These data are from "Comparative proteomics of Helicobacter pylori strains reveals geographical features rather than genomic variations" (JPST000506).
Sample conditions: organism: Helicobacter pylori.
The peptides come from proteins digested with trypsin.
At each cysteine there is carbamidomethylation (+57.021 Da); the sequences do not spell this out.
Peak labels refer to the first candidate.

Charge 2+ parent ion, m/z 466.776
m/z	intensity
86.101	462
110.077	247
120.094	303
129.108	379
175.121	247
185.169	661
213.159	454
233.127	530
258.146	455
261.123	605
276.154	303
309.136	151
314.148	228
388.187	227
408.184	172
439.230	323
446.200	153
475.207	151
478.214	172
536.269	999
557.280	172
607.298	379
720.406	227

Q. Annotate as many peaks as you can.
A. 276.15 y2; 536.27 y4; 213.16 b2; 258.15 y2-H2O; 233.13 int(PY-CO); 261.12 int(PY)

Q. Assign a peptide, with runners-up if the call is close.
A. VLLAPYEK
How sure: 98%

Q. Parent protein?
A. ABC transporter substrate-binding protein (EC547_04330, A0AB37UZZ7, Helicobacter pylori), residues 366 to 373; the same sequence is also encoded elsewhere (other genes: 7).